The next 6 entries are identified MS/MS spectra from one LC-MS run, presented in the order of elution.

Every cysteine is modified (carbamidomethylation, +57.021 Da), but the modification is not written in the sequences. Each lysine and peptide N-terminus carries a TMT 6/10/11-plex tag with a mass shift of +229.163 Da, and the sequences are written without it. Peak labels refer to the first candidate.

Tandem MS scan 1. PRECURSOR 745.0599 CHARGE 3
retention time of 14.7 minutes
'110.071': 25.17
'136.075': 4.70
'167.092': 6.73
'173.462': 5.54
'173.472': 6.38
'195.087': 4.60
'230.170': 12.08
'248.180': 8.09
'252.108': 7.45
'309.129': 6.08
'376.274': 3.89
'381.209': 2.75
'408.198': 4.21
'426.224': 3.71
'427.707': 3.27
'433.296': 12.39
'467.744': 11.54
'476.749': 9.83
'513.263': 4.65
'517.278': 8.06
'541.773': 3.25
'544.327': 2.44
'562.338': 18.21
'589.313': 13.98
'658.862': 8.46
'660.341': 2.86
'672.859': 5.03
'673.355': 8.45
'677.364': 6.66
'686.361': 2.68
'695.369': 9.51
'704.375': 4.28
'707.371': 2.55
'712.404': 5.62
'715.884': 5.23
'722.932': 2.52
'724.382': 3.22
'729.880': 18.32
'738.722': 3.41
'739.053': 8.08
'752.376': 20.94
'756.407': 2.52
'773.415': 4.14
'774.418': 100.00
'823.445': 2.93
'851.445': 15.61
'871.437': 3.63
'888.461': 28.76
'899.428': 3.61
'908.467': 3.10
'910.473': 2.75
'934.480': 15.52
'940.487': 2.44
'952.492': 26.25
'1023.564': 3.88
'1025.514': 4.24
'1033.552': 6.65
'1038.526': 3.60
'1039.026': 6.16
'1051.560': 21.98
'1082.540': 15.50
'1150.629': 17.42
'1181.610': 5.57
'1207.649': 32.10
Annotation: 774.418 is y5 | 1207.649 is b10 | 888.461 is y6 | 952.492 is b7 | 110.071 is imm(H) | 1051.560 is b8 | 752.376 is b5 | 729.880 is b12^2 | 562.338 is y3 | 1150.629 is b9 | 851.445 is b6 | 934.480 is b7-H2O | 1082.540 is y8 | 589.313 is b4 | 433.296 is y2 | 230.170 is intact tag | 673.355 is b11^2 M+1 | 739.053 is precursor-NH3^3 | 252.108 is HN internal | 167.092 is GH-CO internal | 677.364 is y4 | 1033.552 is b8-H2O | 309.129 is GHN internal | 1181.610 is y9 | 672.859 is b11^2 | 136.075 is imm(Y) | 513.263 is y7^2 | 195.087 is GH internal | 1025.514 is y7 | 408.198 is VGHN internal | 376.274 is y1 | 1023.564 is a8 | 871.437 is y6-NH3 | 738.722 is precursor-H2O^3 | 541.773 is y8^2 | 724.382 is a5 | 823.445 is a6 | 660.341 is y4-NH3 | 756.407 is y5-H2O | 544.327 is y3-H2O
Top hit: TSGNYVTVVGHNPDEGK at M+1 - 0.99
Calculated mass: 2231.1588 Da

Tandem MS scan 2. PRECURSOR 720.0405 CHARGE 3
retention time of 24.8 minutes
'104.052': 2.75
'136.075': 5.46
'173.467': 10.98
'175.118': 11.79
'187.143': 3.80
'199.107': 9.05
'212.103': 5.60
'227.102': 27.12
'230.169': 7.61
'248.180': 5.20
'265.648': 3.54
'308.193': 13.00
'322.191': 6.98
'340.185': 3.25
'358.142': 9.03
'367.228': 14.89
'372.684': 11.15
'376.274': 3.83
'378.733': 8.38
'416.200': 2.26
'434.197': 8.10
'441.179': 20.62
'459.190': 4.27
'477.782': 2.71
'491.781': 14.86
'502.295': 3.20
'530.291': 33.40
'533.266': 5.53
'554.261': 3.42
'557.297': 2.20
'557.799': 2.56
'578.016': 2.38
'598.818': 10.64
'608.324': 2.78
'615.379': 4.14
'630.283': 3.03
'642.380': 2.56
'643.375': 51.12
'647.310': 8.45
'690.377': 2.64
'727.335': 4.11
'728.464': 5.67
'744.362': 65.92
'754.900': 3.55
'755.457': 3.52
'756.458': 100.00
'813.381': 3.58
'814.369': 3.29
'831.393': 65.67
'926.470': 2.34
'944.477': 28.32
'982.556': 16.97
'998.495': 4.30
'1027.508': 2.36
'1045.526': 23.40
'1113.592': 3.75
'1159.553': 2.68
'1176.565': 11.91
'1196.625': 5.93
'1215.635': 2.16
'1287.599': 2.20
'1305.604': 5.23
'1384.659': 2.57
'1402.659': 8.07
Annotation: 756.458 is b4 | 744.362 is y7 | 831.393 is y8 | 643.375 is b3 | 530.291 is b2 | 944.477 is y9 | 227.102 is PE internal | 1045.526 is y10 | 982.556 is b6 | 367.228 is b1 | 491.781 is b6^2 | 1176.565 is y11 | 175.118 is y1 | 372.684 is y7^2 | 598.818 is b8-H2O^2 | 199.107 is PE-CO internal | 358.142 is PEM internal | 647.310 is y6 | 378.733 is b4^2 | 434.197 is y4 | 1402.659 is y13 | 230.169 is intact tag | 322.191 is b3^2 | 1196.625 is b8-H2O | 728.464 is a4 | 212.103 is PN internal | 533.266 is y5 | 136.075 is imm(Y) | 1305.604 is y12 | 459.190 is PEMT internal | 615.379 is a3 | 727.335 is y7-NH3 | 1113.592 is b7 | 813.381 is y8-H2O | 265.648 is b2^2 | 814.369 is y8-NH3 | 340.185 is LPE internal | 502.295 is a2 | 630.283 is y6-NH3 | 104.052 is imm(M) | 1384.659 is y13-H2O | 557.799 is b7^2 M+1 | 1027.508 is y10-H2O | 926.470 is y9-H2O | 416.200 is y8^2 | 1287.599 is y12-H2O | 557.297 is b7^2
Top hit: HYILPEMTLSPNVGSDR - 0.99
Calculated mass: 2157.1091 Da | Mass error: -4.4 ppm

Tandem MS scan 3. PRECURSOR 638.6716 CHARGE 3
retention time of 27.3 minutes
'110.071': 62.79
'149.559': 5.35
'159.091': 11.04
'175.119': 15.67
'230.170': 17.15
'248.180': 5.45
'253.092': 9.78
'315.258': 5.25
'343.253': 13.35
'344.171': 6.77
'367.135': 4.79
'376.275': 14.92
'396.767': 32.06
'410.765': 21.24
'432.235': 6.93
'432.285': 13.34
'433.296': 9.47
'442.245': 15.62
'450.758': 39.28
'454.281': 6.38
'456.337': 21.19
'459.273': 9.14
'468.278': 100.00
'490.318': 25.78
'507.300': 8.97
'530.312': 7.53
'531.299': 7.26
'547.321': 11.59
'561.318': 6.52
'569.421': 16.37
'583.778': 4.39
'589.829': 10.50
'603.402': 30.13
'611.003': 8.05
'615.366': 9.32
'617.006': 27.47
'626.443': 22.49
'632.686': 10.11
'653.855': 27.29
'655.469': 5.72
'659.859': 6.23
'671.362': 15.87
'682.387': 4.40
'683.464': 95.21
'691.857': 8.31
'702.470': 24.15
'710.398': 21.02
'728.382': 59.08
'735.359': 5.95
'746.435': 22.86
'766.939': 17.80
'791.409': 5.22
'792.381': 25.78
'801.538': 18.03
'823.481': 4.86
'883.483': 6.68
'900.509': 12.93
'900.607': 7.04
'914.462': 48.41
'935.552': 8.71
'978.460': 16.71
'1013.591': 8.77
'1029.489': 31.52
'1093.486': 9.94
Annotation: 468.278 is b7^2 | 683.464 is b5 | 110.071 is imm(H) | 728.382 is y7-CH4SO | 914.462 is y8-CH4SO | 1029.489 is y9-CH4SO | 617.006 is precursor-CH4SO^3 | 792.381 is y7 | 626.443 is b4 | 410.765 is b6^2 | 456.337 is b2 | 230.170 is intact tag | 978.460 is y8 | 569.421 is b3 | 671.362 is y6-CH4SO | 175.119 is y1 | 343.253 is b1 | 159.091 is imm(W) | 589.829 is b9^2 | 1093.486 is y9 | 253.092 is HD internal | 459.273 is b7-H2O^2 | 935.552 is b7 | 691.857 is b11^2 | 531.299 is y4 | 432.235 is y3 | 344.171 is y2-NH3 | 561.318 is b8^2 | 735.359 is y6 | 655.469 is a5 | 315.258 is a1 | 367.135 is GGHD internal
Top hit: IILGGHDWGGM(+15.99)VAWR at M+1 - 0.99
Calculated mass: 1911.9981 Da

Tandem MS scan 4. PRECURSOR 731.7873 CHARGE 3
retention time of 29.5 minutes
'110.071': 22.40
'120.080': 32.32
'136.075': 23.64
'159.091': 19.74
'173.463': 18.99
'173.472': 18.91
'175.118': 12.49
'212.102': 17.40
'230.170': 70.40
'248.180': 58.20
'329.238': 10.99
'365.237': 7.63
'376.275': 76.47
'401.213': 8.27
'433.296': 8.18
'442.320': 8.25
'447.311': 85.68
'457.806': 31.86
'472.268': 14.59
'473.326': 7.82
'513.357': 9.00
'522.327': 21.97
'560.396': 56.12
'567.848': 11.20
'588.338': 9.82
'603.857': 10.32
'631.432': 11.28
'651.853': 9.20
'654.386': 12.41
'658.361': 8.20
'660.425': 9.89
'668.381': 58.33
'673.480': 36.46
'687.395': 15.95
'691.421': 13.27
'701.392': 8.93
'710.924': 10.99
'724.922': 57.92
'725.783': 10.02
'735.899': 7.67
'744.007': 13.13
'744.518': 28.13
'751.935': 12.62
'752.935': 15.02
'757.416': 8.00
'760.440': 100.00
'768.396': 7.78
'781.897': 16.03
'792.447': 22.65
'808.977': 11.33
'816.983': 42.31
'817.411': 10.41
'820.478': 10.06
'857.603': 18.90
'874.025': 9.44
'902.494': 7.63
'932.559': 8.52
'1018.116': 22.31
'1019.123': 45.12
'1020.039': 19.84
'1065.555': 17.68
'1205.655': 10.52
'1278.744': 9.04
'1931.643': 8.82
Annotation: 760.440 is b9^2 | 447.311 is y2 | 376.275 is y1 | 230.170 is intact tag | 668.381 is b7^2 | 724.922 is b8^2 | 560.396 is y3 | 816.983 is b10^2 | 673.480 is y4 | 457.806 is b4^2 | 744.518 is y5 | 136.075 is imm(Y) | 522.327 is b5^2 | 857.603 is y6 | 329.238 is b1 | 603.857 is b6^2 | 725.783 is precursor-NH3^3 | 1278.744 is y9 | 932.559 is y12^2 | 442.320 is b2
Top hit: VIKDEYELALIAK at M+1 - 0.99
Calculated mass: 2191.3436 Da

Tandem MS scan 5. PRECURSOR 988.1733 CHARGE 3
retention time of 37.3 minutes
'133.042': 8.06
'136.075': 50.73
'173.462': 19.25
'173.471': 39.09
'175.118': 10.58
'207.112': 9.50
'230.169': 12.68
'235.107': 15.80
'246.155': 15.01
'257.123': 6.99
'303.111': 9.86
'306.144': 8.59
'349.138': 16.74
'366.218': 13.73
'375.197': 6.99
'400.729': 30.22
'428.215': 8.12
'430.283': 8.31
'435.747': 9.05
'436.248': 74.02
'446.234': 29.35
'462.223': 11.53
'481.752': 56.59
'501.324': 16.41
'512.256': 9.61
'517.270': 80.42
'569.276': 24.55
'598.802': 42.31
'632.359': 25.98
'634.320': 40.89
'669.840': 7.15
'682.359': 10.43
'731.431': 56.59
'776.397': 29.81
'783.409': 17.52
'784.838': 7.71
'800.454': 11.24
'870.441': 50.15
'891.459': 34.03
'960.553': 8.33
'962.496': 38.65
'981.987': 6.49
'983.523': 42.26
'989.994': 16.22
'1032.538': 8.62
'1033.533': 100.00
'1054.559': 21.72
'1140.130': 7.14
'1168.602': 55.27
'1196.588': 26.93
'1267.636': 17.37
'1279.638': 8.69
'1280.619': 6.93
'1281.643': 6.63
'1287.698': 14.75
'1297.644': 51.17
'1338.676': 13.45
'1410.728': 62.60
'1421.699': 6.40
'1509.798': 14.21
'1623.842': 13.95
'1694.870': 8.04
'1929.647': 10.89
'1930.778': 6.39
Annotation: 1033.533 is b8 | 1410.728 is y13 | 731.431 is b5 | 1168.602 is y11 | 1297.644 is y12 | 136.075 is imm(Y) | 870.441 is y8 | 983.523 is y9 | 962.496 is b7 | 891.459 is b6 | 1196.588 is b9 | 632.359 is b4 | 569.276 is y5 | 1054.559 is y10 | 783.409 is y7 | 1267.636 is b10 | 501.324 is b3 | 235.107 is AY internal | 246.155 is y2 | 1509.798 is y14 | 1623.842 is y15 | 1338.676 is b11 | 230.169 is intact tag | 175.118 is y1 | 682.359 is y6 | 303.111 is CAA internal | 512.256 is y4 | 207.112 is AY-CO internal | 1279.638 is y12-H2O | 306.144 is AAY internal | 430.283 is b2 | 428.215 is LENA internal | 133.042 is imm(C(cam)) | 1694.870 is y16 | 375.197 is y3 | 257.123 is AAN internal | 1280.619 is y12-NH3
Top hit: TVAMVCAAYAANVLENALSTLGHEAR at M+1 - 0.99
Calculated mass: 2960.5051 Da

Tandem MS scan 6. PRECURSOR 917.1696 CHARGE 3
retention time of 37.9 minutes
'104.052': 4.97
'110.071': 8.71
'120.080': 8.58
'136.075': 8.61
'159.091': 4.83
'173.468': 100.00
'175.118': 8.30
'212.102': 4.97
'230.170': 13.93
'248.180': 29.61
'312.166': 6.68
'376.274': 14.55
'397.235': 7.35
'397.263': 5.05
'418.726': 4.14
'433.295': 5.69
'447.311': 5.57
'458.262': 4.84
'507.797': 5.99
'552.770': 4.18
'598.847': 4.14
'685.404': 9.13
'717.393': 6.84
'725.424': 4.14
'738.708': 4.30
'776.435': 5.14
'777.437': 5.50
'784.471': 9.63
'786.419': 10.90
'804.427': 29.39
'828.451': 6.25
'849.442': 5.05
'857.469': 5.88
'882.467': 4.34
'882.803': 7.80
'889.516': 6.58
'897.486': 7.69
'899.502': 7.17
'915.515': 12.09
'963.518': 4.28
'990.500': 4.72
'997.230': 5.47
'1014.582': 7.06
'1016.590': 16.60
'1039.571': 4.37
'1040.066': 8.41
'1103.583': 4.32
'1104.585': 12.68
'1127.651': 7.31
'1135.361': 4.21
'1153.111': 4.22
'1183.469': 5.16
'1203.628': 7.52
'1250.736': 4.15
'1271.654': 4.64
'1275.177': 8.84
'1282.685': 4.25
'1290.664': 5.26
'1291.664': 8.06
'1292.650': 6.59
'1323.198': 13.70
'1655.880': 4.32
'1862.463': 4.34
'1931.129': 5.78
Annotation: 230.170 is intact tag | 915.515 is b7 | 784.471 is b6 | 685.404 is b5 | 175.118 is y1 | 1291.664 is y12 M+1 | 1203.628 is y11 | 1127.651 is b9 | 1014.582 is b8 | 1290.664 is y12 | 104.052 is imm(M)
Top hit: VLDGAVMVLCAVSGVQSQTITVDR at M+2 - 0.90
Calculated mass: 2746.4560 Da

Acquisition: Sampled organism(s): Thermochaetoides thermophila. Recorded for this sample: strain: CGMCC 3.17990; material: mycelium; medium: CCM medium; time: 3 days growth; temperature: 30, 50 and 55 °C mixed in one TMT set; fraction: 8. Enzymatic digestion was performed using trypsin. Acquired on Q Exactive Plus with HCD.